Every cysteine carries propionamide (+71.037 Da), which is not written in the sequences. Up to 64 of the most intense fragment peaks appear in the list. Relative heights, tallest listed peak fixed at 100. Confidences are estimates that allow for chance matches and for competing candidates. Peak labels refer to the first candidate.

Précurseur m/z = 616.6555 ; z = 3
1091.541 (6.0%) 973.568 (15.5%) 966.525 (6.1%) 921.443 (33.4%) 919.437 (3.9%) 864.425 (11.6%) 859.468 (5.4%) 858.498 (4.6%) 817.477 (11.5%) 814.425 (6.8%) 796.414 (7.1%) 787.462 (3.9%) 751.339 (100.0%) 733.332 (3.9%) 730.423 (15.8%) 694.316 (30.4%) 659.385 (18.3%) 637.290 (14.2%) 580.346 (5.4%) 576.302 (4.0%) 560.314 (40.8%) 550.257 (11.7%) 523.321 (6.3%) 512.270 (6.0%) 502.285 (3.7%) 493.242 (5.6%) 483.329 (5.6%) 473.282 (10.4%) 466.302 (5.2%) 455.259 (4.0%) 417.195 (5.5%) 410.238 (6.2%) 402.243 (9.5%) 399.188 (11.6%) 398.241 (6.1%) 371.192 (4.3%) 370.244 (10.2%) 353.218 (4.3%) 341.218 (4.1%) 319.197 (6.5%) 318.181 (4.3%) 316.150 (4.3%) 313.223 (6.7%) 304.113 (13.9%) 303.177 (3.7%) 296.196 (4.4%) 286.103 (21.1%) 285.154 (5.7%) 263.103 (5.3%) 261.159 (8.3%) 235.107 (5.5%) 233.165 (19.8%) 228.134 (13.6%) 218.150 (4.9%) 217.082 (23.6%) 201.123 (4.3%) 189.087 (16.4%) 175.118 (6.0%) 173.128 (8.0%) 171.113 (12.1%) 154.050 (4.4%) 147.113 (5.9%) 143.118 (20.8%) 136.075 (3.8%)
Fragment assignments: 147.113 = y(1), 218.150 = y(2), 319.197 = y(3), 493.242 = y(4), 550.257 = y(5), 637.290 = y(6), 694.316 = y(7), 751.339 = y(8), 864.425 = y(9), 921.443 = y(10), 1091.541 = y(12), 217.082 = b(2), 304.113 = b(3), 417.195 = b(4), 814.425 = b(9), 201.123 = y(2)-NH3, 733.332 = y(8)-H2O, 286.103 = b(3)-H2O, 399.188 = b(4)-H2O, 512.270 = b(5)-H2O, 796.414 = b(9)-H2O, 966.525 = b(11)-H2O, 189.087 = a(2), 143.118 = internal LG-CO, 171.113 = internal LG, 228.134 = internal LGG, 285.154 = internal GGLG, 341.218 = internal ILGG
Call: SESILGGLGLGLGGSGCTAK, 99%
Modified residues: only the fixed ones
Elemental formula: C77H134N22O28S
Mass error: -0.6 ppm
Matched intensity: 59%
Backbone bonds with an ion: 15 of 19
Protein: Aldo-keto reductase family 7 member A2 (AKR7A2, A0AAA9S338)
Position in protein: 201-220
Neutral mass: 1846.945 Da
Order taken from the database: S1-E2, L5-L8
Probably co-isolated: IFSEVVEDAEAVSAVQR/3 at m/z 616.98, with 175.118 = y(1), 261.159 = b(2), 303.177 = y(2), 402.243 = y(3), 473.282 = y(4), 560.314 = y(5), 576.302 = b(5), 659.385 = y(6), 730.423 = y(7), 919.437 = b(8)

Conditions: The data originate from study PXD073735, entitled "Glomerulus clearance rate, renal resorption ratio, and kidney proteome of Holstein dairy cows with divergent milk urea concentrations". The sample analysed here came from Bos taurus. The sample: strain: German Holstein; material: kidney cortex and medulla; medium: total mixed ration, 15% crude protein. Protease used: trypsin. What were the spectra measured on? Q Exactive HF.